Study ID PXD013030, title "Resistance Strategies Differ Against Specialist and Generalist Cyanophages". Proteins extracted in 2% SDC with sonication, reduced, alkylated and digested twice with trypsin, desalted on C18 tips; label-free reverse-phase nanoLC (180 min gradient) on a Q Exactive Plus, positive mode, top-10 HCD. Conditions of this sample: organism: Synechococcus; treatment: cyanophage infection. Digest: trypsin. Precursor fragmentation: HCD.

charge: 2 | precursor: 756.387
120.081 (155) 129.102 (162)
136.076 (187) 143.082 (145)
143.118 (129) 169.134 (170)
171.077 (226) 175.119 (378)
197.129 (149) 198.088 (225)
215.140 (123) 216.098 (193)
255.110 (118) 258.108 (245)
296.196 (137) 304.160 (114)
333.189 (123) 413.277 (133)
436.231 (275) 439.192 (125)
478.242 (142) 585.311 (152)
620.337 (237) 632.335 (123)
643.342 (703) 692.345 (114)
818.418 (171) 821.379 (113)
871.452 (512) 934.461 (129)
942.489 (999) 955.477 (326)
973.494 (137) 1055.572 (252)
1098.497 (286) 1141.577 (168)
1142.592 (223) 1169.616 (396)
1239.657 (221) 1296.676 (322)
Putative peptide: DAALSVHWLADSAR (confident, 99%)
Calculated mass: 1510.7528 Da; Share of listed intensity explained: 18%; Bonds covered: 7 of 13; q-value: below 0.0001; Observed mass: 1510.759 Da; Order taken from the database: D1-A3, S5-V6, L9-D11, S12-A13
Peak annotations:
y(1)	175.119
b(3)	258.108
y(3)	333.189
y(8)^2+	478.242
y(6)	632.335
y(7)	818.418
y(8)	955.477
y(10)	1141.577